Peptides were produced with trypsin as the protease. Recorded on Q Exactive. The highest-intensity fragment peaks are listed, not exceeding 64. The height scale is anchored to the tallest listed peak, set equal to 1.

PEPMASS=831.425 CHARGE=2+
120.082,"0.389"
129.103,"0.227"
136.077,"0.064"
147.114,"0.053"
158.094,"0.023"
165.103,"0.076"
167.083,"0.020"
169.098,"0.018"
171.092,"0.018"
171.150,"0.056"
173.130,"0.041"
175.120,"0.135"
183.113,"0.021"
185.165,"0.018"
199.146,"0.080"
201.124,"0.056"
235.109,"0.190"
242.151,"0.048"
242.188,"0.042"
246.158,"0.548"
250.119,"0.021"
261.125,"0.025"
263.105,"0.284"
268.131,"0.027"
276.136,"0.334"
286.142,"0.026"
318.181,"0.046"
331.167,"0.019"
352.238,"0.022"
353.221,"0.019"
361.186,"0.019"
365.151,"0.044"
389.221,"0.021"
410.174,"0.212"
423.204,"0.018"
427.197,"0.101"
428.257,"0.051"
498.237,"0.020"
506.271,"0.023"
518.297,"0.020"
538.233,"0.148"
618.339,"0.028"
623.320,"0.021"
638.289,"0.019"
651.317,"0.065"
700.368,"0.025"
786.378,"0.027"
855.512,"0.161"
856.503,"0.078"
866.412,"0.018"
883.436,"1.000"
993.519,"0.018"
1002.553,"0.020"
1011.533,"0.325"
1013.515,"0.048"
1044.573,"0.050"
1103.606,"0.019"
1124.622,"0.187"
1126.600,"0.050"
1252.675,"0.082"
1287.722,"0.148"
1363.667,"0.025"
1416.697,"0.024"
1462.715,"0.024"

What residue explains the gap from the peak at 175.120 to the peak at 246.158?
That is a gap of 71.038, so it matches alanine (A) (residue mass 71.037).

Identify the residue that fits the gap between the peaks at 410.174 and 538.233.
The two peaks differ by 128.059; this matches glutamine (Q), residue mass 128.059.

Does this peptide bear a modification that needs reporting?
None to report.

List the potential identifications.
DFFQLKPYYVDAR [99%]

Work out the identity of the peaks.
120.082 [imm. F], 136.077 [imm. Y], 158.094 [y1-NH3], 175.120 [y1], 235.109 [a2], 242.151 [internal QL], 242.188 [internal LK], 246.158 [y2], 261.125 [internal PY], 263.105 [b2], 276.136 [internal FQ], 286.142 [internal VDA], 361.186 [y3], 389.221 [internal FQL], 410.174 [b3], 423.204 [internal FFQ], 506.271 [y8^2], 538.233 [b4], 623.320 [y5], 638.289 [internal PYYVD], 651.317 [b5], 786.378 [y6], 866.412 [y7-NH3], 883.436 [y7], 993.519 [y8-H2O], 1011.533 [y8], 1124.622 [y9], 1252.675 [y10], 1416.697 [b11]

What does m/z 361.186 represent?
The signal at m/z 361.186 is annotated y3: the last 3 residues (DAR), charge 1+.

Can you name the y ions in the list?
y1, y2, y3, y5, y6, y7, y8, y9 and y10.

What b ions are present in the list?
b2, b3, b4, b5 and b11.

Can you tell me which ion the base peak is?
The peak at m/z 883.436 is the ion y7, which here means the last 7 residues (PYYVDAR), charge 1+.